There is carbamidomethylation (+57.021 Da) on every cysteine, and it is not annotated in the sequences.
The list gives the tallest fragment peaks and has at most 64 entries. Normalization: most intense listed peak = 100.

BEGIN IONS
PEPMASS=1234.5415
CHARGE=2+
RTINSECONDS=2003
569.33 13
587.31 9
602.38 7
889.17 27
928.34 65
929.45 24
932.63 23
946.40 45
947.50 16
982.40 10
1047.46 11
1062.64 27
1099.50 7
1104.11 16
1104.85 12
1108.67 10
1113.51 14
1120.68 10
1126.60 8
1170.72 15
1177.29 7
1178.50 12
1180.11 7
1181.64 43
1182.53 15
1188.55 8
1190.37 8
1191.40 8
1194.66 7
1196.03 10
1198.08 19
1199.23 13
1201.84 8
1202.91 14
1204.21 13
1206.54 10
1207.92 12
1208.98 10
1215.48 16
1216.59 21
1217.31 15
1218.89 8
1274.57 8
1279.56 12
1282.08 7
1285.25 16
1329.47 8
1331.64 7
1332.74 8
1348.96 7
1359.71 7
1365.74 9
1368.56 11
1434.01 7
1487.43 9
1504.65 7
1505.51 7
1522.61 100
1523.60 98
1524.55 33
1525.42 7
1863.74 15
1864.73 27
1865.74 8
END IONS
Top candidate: ESKPYPEDPSCTMTEFHSTPK 90%
PTMs: only the fixed ones | Molecular formula: C106H158N26O38S2 | Precursor mass error: +0.5 ppm | Backbone bonds with an ion: 5 of 20 | From protein: Aminopeptidase N (Anpep, P97449) | Location: 253-273 | Protein's organism: Mus musculus | Measured neutral mass: 2467.068 Da | Residues whose order the peaks leave open: E1-S2, K3-Y5, P6-D8, P9-C11, T12-F16, H17-K21
Marked peaks: y5 at 569.33 | b5-H2O at 587.31 | b8-H2O at 928.34 | b8-H2O iso1 at 929.45 | y16 2+ at 932.63 | y8 or b8 at 946.40 | y18 2+ or b18 2+ at 1062.64 | y19 2+ at 1126.60 | y10 at 1178.50 | y13 at 1522.61 | y13 iso1 at 1523.60 | y16 at 1863.74

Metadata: The biological source of the sample is Mus musculus. Conditions of this sample: material: pulmonary artery smooth muscle cells; genotype: BMPR2 mutant, PERK conditional knockout; treatment: hypoxia. Digested with trypsin. The peptides were measured on Orbitrap Fusion ETD. MS2 resolution: low (0.5 m/z tolerance).